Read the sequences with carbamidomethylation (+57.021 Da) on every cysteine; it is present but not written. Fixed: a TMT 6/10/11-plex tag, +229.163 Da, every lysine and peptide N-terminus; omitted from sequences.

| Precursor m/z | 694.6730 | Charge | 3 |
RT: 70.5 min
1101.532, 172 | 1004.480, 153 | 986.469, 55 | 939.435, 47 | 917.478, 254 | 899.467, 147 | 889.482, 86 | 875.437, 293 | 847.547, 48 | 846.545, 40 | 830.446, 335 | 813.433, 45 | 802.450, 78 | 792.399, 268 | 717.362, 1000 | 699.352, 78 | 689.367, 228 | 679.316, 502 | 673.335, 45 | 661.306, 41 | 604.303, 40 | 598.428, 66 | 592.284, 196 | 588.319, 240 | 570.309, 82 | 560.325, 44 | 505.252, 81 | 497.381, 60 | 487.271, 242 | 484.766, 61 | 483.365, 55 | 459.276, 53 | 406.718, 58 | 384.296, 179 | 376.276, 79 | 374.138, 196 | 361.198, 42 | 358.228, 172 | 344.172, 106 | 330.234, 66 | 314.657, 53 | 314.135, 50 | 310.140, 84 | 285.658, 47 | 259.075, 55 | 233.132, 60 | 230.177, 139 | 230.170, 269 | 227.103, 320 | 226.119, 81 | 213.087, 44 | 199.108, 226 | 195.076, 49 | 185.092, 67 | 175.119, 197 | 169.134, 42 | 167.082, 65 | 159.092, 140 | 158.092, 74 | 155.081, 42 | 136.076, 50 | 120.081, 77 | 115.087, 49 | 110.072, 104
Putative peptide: QETELSPEM(+15.99)ISSGSWR
Estimated confidence: 99%
Mods: oxidation on M9 | Formula: C85[13C]4H141N22[15N]O32S | Calculated mass: 2080.9938 Da | Mass error: +1.6 ppm | Intensity explained: 79% | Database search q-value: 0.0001 | Source protein: Phenylalanine--tRNA ligase alpha subunit (FARSA, Q9Y285) | Species: Homo sapiens | Neutral mass: 2080.997 Da
Identified fragments: 717.362 is b4, 679.316 is y6, 830.446 is b5, 227.103 is int. PE, 875.437 is y8-CH4SO, 230.170 is cleaved tag, 792.399 is y7, 917.478 is b6, 487.271 is b2, 588.319 is b3, 689.367 is a4, 199.108 is int. PE-CO, 175.119 is y1, 374.138 is int. PEM(+15.99), 592.284 is y5, 358.228 is b1, 1101.532 is y10-CH4SO, 1004.480 is y9-CH4SO, 899.467 is b6-H2O, 159.092 is imm. W, 344.172 is y2-NH3, 889.482 is a6, 570.309 is b3-H2O, 505.252 is y4, 802.450 is a5, 699.352 is b4-H2O, 158.092 is y1-NH3, 185.092 is int. SP, 330.234 is a1, 167.082 is int. SP-H2O, 459.276 is a2, 314.135 is int. SPE, 939.435 is y8, 673.335 is precursor-CH4SO 3+, 560.325 is a3, 361.198 is y2, 661.306 is y6-H2O

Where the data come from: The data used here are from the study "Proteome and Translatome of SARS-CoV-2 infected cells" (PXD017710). The sample derives from Homo sapiens. Conditions of this sample: run type: fraction series; material: cells; fraction: 3. Proteolysis: trypsin. Fragment spectra were generated by HCD and measured on Q Exactive HF.